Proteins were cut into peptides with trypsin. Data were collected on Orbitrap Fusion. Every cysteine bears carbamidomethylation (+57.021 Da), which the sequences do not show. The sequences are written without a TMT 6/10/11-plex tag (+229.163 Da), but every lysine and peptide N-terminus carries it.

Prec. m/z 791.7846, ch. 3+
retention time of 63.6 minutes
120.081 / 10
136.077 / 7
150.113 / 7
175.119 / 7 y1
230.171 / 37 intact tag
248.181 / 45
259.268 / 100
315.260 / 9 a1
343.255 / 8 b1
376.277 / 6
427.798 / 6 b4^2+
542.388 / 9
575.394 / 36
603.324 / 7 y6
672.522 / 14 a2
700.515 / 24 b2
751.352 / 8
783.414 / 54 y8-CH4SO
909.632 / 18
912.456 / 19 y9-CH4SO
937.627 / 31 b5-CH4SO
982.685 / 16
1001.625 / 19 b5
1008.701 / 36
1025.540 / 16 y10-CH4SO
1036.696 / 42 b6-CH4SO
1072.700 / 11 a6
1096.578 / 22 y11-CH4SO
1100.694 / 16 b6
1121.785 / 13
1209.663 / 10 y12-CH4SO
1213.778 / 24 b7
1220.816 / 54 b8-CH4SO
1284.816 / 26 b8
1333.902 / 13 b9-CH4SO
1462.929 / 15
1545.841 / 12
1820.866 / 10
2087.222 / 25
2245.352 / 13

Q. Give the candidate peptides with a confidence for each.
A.
#1 LKPGM[Oxidation]VLAIEPM[Oxidation]VNAGSR, secure

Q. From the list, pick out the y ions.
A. y1 and y6.

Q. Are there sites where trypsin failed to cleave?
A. There are none.

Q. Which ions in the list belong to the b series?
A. b1, b2, b4, b5, b6, b7 and b8.